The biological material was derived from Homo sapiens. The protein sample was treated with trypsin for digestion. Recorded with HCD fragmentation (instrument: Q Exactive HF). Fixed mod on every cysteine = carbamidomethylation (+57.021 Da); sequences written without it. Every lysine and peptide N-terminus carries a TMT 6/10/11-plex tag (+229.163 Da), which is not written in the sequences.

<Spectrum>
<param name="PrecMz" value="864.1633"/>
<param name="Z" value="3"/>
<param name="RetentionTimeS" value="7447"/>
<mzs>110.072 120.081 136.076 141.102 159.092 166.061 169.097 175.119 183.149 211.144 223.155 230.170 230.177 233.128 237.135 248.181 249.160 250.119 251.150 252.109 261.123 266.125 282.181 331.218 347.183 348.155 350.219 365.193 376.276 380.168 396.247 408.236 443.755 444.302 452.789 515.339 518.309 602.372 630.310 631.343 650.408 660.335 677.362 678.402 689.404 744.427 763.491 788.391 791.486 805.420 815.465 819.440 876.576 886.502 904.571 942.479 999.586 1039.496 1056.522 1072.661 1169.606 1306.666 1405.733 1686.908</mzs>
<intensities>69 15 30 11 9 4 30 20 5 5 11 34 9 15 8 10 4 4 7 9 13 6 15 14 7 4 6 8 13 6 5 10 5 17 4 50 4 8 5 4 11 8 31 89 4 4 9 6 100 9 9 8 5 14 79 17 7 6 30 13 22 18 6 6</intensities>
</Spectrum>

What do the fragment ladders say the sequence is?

The precursor at m/z 864.1633, charge 3+, has a neutral mass of 2589.468 Da.

The y series is read from the C-terminus and starts from water plus a proton (19.018):
y1 175.119: +156.101 = R
y ion 677.362: +502.243 = an unresolved gap
y ion 805.420: +128.058 = Q
y ion 942.479: +137.059 = H
y ion 1056.522: +114.043 = N
y ion 1169.606: +113.084 = L/I
y ion 1306.666: +137.060 = H
y ion 1405.733: +99.067 = V
y ion 1686.908: +281.175 = an unresolved gap
Remainder from the last y ion to MH+: 903.57 = an unresolved gap

b-ion ladder, read starting at the N-terminus, from a single proton (1.007):
b1 331.218: +330.211 = T with the terminal +229.16
b2 444.302: +113.084 = L/I
b3 515.339: +71.037 = A
b4 678.402: +163.063 = Y
b5 791.486: +113.084 = L/I
b6 904.571: +113.085 = L/I
b8 1072.661: +168.090 = a mass that would fit A + P

The complement of y 1405.733 lies 113.09 from b 1072.661: L/I

These singly charged ions give only part of the sequence: TLAYLL[168.090 Da]LVHLNHQ[502.243 Da]R. L is written for L/I.

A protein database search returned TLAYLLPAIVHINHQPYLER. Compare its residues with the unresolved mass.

- PA: calculated 168.090, observed 168.090
- PYLE: calculated 502.243, observed 502.243
The peptide's calculated mass is 2589.463 Da.

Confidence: 99%
Ions assigned:
immonium H 110.072
immonium Y 136.076
internal PA-28 141.102
internal PA 169.097
y1 175.119
internal LP-28 183.149
internal LP 211.144
internal HI-28 223.155
cleaved tag 230.170
internal PY-28 233.128
internal VH 237.135
internal HI 251.150
internal NH 252.109
internal PY 261.123
internal HQ 266.125
internal LPA 282.181
b1 331.218
internal IVH 350.219
internal HIN 365.193
internal NHQ 380.168
b2 444.302
b3 515.339
internal PAIVH 518.309
a4 650.408
y5-17 660.335
y5 677.362
b4 678.402
a5 763.491
y6-17 788.391
b5 791.486
y6 805.420
a6 876.576
b6 904.571
y7 942.479
y8-17 1039.496
y8 1056.522
b8 1072.661
y9 1169.606
y10 1306.666
y11 1405.733
y14 1686.908